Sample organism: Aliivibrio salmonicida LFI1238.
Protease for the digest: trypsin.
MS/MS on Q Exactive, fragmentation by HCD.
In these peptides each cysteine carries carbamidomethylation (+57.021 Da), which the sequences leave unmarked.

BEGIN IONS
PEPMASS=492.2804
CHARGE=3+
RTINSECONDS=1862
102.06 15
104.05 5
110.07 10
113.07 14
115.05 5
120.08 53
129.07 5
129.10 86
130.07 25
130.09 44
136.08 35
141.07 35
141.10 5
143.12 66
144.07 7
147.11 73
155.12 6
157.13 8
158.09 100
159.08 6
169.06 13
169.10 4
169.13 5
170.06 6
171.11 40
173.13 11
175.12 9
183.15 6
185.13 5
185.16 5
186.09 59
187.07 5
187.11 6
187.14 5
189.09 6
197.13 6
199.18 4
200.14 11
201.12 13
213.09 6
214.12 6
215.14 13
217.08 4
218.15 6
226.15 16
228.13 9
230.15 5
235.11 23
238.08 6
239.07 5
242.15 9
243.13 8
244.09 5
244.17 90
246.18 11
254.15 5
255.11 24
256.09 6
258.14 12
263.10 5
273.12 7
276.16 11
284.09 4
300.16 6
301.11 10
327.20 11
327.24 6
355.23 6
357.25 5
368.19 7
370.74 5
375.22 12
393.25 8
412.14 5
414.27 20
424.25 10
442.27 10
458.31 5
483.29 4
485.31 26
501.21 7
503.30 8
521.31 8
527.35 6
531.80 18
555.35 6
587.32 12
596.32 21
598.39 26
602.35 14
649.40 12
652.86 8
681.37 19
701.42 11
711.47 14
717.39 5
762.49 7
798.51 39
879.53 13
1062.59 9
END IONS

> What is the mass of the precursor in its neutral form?
1473.819 Da, the result of (m/z minus 1.00728) times 3.

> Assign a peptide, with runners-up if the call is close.
LGLEGDQIKQFVK
Probability: 0.99

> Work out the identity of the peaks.
102.06: immonium E; 120.08: immonium F; 129.10: y1-H2O; 130.09: y1-NH3; 143.12: a2; 147.11: y1; 171.11: b2; 197.13: y3++; 246.18: y2; 300.16: int(GLE); 301.11: int(GDQ); 393.25: y3; 503.30: y4-H2O; 521.31: y4; 531.80: y9++; 587.32: y10-H2O++; 596.32: y10++; 649.40: y5; 652.86: y11++; 681.37: y12++; 762.49: y6; 1062.59: y9
Apparently also in the isolation window: NASLLAGLPK (2+), giving 186.09: b2; 244.17: y2; 273.12: b3; 357.25: y3; 414.27: y4; 485.31: y5; 598.39: y6; 711.47: y7; 798.51: y8